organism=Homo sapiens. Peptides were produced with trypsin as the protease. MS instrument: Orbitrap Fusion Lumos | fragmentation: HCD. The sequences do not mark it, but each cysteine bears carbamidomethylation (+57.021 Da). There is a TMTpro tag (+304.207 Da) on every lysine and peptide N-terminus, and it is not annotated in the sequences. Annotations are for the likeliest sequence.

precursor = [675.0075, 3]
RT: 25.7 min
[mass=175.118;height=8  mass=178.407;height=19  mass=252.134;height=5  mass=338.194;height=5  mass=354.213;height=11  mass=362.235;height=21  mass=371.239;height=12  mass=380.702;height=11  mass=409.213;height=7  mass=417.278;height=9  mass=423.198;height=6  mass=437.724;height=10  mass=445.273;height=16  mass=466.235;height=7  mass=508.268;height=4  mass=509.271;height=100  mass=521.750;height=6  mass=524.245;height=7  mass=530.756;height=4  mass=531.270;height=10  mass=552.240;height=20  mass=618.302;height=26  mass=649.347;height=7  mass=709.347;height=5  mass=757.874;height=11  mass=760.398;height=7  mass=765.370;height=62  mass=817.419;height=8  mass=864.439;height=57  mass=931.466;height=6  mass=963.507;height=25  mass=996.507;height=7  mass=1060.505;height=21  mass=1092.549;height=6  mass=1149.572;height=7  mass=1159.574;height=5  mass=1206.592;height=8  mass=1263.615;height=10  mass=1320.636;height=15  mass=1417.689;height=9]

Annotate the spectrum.
175.12 = y1, 252.13 = int. PPG, 354.21 = y3-NH3, 362.24 = b1, 371.24 = y3, 423.20 = int. PPGGGG, 445.27 = b2-CH4SO, 509.27 = b2, 531.27 = y4, 618.30 = y5, 709.35 = y14^2+, 757.87 = y15^2+, 760.40 = b5, 765.37 = y6, 817.42 = b6, 864.44 = y7, 931.47 = b8, 963.51 = y8, 996.51 = b9-CH4SO, 1060.51 = b9, 1092.55 = y9, 1149.57 = y10, 1159.57 = b10, 1206.59 = y11, 1263.62 = y12, 1320.64 = y13, 1417.69 = y14

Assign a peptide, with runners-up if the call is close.
GM[Oxidation]PPGGGGEVVFSCPVR (99%)

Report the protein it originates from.
RNA 3'-terminal phosphate cyclase-like protein (RCL1, Q9Y2P8), residues 158 to 174.

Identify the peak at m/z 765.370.
Ion: y6. m/z: 765.370. Corresponds to the last 6 residues (FSCPVR), charge 1+.

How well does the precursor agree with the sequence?
Against the calculated m/z of 675.0069, the error is +0.9 ppm.

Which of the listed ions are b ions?
b1, b2, b5, b6, b8, b9 and b10.